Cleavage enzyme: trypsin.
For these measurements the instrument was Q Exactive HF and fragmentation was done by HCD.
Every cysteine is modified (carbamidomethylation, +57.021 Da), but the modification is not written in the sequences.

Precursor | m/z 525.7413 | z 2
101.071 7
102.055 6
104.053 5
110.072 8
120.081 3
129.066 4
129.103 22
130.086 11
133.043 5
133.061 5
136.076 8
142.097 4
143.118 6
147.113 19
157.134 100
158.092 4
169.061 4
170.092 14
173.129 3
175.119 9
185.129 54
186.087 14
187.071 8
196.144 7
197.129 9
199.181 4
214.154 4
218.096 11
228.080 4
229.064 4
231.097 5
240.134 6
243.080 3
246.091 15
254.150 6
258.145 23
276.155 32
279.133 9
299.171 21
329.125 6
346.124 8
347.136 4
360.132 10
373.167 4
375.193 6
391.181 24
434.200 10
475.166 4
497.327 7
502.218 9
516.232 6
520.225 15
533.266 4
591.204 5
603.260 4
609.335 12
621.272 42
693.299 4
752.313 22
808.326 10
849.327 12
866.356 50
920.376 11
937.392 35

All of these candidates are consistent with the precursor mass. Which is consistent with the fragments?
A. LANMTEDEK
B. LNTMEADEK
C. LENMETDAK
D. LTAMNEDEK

A: LANMTEDEK.

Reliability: very high
Marked peaks: 157.13 a2, 185.13 b2, 866.36 y7, 621.27 y5, 937.39 y8, 276.16 y2, 391.18 y3, 258.15 y2-H2O, 129.10 y1-H2O, 752.31 y6, 299.17 b3, 147.11 y1, 520.23 y4, 246.09 internal NM, 186.09 internal AN, 849.33 y7-NH3, 218.10 internal NM-CO, 130.09 y1-NH3, 502.22 y4-H2O, 346.12 internal TED, 102.06 imm E, 329.13 internal NMT-H2O, 231.10 internal TE, 104.05 imm M, 475.17 internal TEDE, 347.14 internal NMT, 158.09 internal AN-CO, 603.26 y5-H2O